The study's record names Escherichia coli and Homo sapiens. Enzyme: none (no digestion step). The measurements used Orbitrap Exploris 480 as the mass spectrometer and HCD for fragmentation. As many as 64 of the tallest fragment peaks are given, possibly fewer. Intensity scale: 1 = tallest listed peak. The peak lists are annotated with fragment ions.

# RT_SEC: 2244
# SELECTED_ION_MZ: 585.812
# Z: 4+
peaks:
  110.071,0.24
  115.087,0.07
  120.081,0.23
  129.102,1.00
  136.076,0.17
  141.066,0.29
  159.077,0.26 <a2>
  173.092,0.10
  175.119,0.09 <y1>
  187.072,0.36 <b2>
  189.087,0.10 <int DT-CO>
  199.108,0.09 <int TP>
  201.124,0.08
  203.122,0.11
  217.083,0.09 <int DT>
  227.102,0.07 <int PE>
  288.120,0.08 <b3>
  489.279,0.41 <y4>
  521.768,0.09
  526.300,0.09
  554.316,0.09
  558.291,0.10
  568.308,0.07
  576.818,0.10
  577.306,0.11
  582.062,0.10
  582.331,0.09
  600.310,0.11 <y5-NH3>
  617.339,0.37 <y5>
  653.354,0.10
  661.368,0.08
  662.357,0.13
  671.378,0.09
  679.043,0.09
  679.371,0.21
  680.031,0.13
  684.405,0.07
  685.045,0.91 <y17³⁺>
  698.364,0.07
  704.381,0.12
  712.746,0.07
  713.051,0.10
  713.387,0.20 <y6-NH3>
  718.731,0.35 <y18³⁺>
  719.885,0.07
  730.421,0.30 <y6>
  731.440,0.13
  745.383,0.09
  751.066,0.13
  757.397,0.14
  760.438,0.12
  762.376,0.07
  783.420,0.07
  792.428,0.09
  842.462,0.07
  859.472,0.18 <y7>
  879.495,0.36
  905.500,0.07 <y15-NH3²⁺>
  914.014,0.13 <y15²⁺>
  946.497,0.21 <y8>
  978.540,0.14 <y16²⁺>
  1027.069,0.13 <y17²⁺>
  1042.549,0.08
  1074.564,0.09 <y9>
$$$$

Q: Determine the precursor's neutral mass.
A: In daltons, 2339.219, from (m/z − 1.00728) × 4.

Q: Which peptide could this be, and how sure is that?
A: ADTPENLRLKQQSELQSQVR
Assignment confidence: 99%
Next best: none in contention

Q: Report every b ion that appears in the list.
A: b2 and b3.

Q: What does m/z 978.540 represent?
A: m/z 978.540 is due to y16²⁺, that is, the last 16 residues (ENLRLKQQSELQSQVR), charge 2+.